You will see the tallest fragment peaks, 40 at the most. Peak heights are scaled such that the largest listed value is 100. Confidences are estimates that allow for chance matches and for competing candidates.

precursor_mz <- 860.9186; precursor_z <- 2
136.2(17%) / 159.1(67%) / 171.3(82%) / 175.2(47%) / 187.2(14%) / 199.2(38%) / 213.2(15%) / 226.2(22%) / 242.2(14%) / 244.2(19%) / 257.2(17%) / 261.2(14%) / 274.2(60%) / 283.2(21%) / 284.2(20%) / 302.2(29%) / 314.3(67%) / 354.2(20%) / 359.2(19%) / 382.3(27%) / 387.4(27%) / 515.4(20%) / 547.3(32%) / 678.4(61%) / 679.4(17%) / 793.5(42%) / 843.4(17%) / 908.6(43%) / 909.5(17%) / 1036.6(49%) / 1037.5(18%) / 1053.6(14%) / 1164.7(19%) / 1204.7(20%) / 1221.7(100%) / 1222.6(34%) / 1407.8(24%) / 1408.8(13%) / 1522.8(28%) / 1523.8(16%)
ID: VVDWGQQDDYQLVR
ID confidence: 0.99
Not ruled out: n/a
Formula: C76H113N21O25 | Intensity explained: 76% | Backbone bonds with an ion: 12 of 13 | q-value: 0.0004 | Termini: one end was not made by the enzyme
Explained peaks:
y10+	1221.7
a2+	171.3
immonium W	159.1
b3+	314.3
y5+	678.4
y2+	274.2
y8+	1036.6
y1+	175.2
y7+	908.6
y6+	793.5
b2+	199.2
y10+ M+1	1222.6
y12+	1522.8
y3+	387.4
y11+	1407.8
y4+	515.4
y10-NH3+	1204.7
y9+	1164.7
y8+ M+1	1037.5
immonium Y	136.2
y2-NH3+	257.2
y7+ M+1	909.5
y5+ M+1	679.4
y12+ M+1	1523.8
y11+ M+1	1408.8

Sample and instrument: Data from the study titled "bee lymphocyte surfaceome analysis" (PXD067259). The biological material was derived from Apis mellifera. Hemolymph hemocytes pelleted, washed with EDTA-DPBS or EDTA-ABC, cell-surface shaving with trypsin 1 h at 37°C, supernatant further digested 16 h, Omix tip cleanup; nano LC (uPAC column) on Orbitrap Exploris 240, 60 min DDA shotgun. Experimental condition: material: hemocytes; extract: cell-surface tryptic shaving peptides. Peptides were generated by digestion with trypsin. Fragment spectra were generated by HCD and measured on Orbitrap Exploris 240. Low-resolution MS/MS; allow 0.5 m/z on fragment masses.